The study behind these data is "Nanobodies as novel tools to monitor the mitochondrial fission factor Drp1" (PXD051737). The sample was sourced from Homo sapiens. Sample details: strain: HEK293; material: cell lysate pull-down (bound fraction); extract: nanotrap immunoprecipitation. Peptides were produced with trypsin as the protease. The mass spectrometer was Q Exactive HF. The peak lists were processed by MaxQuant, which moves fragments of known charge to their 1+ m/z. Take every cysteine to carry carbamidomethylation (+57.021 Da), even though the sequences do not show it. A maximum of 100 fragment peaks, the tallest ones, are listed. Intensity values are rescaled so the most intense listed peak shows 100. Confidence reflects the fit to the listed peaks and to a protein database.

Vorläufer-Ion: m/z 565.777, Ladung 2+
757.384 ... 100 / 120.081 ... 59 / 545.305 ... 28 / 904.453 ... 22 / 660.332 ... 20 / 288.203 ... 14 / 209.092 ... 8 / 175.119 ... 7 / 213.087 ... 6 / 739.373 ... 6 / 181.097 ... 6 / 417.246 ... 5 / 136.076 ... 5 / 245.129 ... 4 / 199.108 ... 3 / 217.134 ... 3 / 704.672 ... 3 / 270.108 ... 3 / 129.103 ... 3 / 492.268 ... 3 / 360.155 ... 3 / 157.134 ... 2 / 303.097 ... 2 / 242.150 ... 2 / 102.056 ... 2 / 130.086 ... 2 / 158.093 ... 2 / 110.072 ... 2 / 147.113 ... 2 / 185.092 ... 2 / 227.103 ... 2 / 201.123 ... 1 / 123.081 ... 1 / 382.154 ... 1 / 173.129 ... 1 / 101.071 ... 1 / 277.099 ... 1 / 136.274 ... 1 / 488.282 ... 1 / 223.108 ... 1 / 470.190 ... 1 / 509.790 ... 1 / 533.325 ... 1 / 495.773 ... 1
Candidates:
#1 EPFPDGAELR [99%]
Modifications: none
Molecular formula: C50H75N13O17
Monoisotopic mass: 1129.5404 Da
Cleavages seen: 8 of 9
Protein: E3 ubiquitin-protein ligase TRIM65 (TRIM65, Q6PJ69)
Residues: 52-61
Species: Homo sapiens
Neutral mass: 1129.539 Da
Matched peaks: a1 = 102.056 | F immonium = 120.081 | y1-NH3 = 158.093 | y1 = 175.119 | int. PD-CO = 185.092 | a2 = 199.108 | b2-H2O = 209.092 | int. PD = 213.087 | int. PF-CO = 217.134 | b2 = 227.103 | int. PF = 245.129 | int. PDG = 270.108 | y2 = 288.203 | int. FPD = 360.155 | y3 = 417.246 | int. PDGAE = 470.190 | y4 = 488.282 | y5 = 545.305 | y6 = 660.332 | y7-H2O = 739.373 | y7 = 757.384 | y8 = 904.453